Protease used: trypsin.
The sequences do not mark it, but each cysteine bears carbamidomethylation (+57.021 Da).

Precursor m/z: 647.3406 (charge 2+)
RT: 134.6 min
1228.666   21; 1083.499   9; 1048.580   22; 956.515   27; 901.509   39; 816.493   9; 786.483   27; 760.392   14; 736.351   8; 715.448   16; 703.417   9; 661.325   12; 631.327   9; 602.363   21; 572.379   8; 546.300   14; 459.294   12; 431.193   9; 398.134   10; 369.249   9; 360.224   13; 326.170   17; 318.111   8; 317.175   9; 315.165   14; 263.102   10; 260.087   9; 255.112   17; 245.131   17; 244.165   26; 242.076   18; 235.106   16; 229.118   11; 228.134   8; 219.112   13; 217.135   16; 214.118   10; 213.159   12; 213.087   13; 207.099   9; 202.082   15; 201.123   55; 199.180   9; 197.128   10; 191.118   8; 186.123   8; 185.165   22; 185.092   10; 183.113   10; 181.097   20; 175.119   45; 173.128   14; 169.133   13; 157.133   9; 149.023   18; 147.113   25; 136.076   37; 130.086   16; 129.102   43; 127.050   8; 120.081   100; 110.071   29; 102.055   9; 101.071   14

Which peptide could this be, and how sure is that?
GSDFALMIVNVK (prob. 0.90)

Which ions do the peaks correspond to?
y1	147.113
y3	360.224
y4	459.294
y5	572.379
y6	703.417
y7	816.493
b3	260.087
y1-H2O	129.102
y1-NH3	130.086
b2-H2O	127.050
b3-H2O	242.076
imm(F)	120.081

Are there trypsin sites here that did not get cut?
Missed sites: 0.